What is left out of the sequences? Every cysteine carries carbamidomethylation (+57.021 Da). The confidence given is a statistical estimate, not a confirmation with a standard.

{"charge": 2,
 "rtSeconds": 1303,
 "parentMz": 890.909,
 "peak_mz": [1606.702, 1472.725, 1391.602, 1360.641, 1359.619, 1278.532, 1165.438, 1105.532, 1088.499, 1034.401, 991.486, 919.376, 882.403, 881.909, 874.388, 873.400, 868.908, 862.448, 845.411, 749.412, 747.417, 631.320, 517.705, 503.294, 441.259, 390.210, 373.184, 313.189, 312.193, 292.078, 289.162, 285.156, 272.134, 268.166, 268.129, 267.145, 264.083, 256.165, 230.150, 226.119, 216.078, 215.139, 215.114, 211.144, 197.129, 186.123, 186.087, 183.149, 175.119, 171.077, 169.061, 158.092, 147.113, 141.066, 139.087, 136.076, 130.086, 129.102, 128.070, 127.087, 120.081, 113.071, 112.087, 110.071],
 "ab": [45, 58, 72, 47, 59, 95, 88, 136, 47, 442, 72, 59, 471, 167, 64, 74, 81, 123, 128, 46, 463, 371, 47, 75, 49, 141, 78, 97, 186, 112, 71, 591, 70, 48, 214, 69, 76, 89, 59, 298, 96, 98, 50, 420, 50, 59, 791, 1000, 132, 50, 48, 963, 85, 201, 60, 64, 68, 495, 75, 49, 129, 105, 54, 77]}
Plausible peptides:
#1 CMLDRNEDMLITGGR [firm, 99%]
Calculated monoisotopic mass: 1779.8066 Da; Share of listed intensity explained: 45%; Backbone bonds with an ion: 11 of 14; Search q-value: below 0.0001; Precursor neutral mass: 1779.803 Da
Fragment matches:
175.119  y1
289.162  y3
390.210  y4
503.294  y5
747.417  y7
862.448  y8
991.486  y9
1105.532  y10
631.320  y11²⁺
292.078  b2
919.376  b7
1034.401  b8
517.705  b8²⁺
1165.438  b9
1278.532  b10
1391.602  b11
1606.702  b14
158.092  y1-NH3
215.114  y2-NH3
272.134  y3-NH3
373.184  y4-NH3
845.411  y8-NH3
1088.499  y10-NH3
1472.725  y13-NH3
264.083  a2
881.909  precursor-H2O²⁺
882.403  precursor-NH3²⁺
197.129  int IT-H2O
215.139  int IT
112.087  imm. R-NH3

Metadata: The peptides result from digestion with trypsin. Mass spectrometer used: Orbitrap Exploris 480.